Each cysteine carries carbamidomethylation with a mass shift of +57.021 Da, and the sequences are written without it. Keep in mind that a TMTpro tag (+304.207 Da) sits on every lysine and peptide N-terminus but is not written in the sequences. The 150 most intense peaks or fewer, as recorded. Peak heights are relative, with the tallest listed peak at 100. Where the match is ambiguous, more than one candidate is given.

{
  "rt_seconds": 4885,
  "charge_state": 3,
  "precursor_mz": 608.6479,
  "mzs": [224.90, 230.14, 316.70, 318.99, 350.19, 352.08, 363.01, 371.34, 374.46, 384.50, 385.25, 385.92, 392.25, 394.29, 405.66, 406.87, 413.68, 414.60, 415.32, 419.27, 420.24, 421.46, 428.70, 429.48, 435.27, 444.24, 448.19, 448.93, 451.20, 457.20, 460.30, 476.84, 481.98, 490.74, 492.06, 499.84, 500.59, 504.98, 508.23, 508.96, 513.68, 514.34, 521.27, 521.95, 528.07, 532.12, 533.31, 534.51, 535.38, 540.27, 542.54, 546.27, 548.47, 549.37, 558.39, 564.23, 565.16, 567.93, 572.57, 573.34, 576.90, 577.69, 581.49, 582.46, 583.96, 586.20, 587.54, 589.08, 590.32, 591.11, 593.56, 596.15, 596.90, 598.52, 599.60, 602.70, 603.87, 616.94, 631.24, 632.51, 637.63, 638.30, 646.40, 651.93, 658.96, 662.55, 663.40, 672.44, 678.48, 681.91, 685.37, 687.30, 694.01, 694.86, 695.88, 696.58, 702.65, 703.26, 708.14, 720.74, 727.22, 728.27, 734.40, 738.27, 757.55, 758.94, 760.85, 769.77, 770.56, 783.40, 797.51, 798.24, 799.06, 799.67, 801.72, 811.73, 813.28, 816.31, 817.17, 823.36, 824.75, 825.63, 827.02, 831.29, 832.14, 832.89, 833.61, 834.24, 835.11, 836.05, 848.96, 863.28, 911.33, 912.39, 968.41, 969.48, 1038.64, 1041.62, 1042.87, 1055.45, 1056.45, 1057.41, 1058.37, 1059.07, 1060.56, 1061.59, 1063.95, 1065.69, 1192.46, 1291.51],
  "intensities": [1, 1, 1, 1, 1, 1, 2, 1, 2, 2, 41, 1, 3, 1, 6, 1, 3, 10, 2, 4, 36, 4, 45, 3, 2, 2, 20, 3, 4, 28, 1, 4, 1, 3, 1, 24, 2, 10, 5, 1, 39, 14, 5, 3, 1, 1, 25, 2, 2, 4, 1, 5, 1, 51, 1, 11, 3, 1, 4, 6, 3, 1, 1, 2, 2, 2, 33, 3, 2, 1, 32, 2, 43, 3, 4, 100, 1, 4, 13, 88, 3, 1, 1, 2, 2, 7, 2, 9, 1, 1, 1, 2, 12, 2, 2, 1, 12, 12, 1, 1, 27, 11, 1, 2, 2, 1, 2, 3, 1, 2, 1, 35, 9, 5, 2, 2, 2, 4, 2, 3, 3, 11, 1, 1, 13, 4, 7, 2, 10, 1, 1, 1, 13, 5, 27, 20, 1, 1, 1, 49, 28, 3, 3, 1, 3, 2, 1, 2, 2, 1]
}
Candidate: DIVHSGLAYT(fo)MER (high)
Precursor mass error: +0.6 ppm
Intensity explained: 65%
Backbone bonds with an ion: 10 of 12
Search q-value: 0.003
From protein: Glutamate dehydrogenase 1, mitochondrial (Glud1, P26443)
Location: 504-516
Protein's organism: Mus musculus
Measured neutral mass: 1822.922 Da
Order not shown by the fragments: T10-E12
Interpreted peaks: 602.70 -> prec-H2O^3 | 632.51 -> b3 | 549.37 -> b8^2 | 1055.45 -> y9 | 428.70 -> b5^2 | 596.90 -> y10^2 | 385.25 -> b4^2 | 513.68 -> b7^2 | 420.24 -> b1 | 798.24 -> y6 | 457.20 -> b6^2 | 1056.45 -> y9 iso1 | 968.41 -> y8 | 727.22 -> y5 | 533.31 -> b2 | 969.48 -> y8 iso1 | 631.24 -> b9^2 | 911.33 -> y7 | 703.26 -> y12^2 | 694.01 -> y12-H2O^2 | 728.27 -> y5 iso1 | 564.23 -> y4 | 825.63 -> b12^2 | 504.98 -> b7-H2O^2 | 799.06 -> y6 iso1 | 546.27 -> y4-H2O | 912.39 -> y7 iso1 | 565.16 -> y4 iso1 | 392.25 -> a1 | 1192.46 -> y10

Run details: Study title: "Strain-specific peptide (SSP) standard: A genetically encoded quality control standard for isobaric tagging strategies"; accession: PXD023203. Sample: Mus musculus. Proteolysis: trypsin. Run on Orbitrap Eclipse, fragmented with CID. The fragment scans are low resolution (about ±0.5 m/z).